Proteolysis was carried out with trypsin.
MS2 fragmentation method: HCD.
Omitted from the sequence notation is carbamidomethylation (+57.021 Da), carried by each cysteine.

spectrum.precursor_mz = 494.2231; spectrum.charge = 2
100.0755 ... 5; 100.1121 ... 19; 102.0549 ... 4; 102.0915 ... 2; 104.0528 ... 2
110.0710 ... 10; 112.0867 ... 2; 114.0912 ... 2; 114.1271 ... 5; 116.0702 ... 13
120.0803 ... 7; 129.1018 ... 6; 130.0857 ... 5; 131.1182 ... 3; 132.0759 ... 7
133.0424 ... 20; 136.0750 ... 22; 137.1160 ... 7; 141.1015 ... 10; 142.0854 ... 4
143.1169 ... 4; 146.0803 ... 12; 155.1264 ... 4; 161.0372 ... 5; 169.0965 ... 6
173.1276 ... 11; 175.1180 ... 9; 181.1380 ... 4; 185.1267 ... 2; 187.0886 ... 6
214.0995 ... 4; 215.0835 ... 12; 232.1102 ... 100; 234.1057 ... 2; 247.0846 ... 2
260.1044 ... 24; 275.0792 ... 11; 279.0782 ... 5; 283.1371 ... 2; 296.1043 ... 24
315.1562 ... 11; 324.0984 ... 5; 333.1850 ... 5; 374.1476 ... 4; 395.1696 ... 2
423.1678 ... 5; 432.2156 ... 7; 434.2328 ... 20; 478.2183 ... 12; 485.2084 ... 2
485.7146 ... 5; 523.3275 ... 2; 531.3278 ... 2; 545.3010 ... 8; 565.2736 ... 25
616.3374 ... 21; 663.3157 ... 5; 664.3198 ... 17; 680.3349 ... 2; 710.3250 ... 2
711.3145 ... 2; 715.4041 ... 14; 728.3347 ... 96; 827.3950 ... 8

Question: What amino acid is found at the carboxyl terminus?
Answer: Arginine (R).

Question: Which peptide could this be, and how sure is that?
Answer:
1) CVYMTASR - 99%

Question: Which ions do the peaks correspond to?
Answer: y1 +R 175.12; y3 +AS 333.19; y4 +T 434.23; y5 +M 565.27; y5^2 283.14; y6 +Y 728.33; y7 +V 827.40; b2 +CV 260.10; b3 +Y 423.17; y6-H2O 710.33; y6-NH3 711.31; a1 133.04; a2 232.11; a3 395.17; parent-H2O^2 485.21; Imm-M 104.05; Imm-R-NH3 112.09; Imm-Y 136.08

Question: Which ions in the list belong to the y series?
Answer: y1, y3, y4, y5, y6 and y7.

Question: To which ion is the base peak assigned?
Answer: m/z 232.1102 is labelled a2, which refers to the first 2 residues (CV), charge 1+, minus CO.

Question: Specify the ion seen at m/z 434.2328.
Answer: At m/z 434.2328 the ion is y4, which denotes the last 4 residues (TASR), charge 1+.

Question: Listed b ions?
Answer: b2 and b3.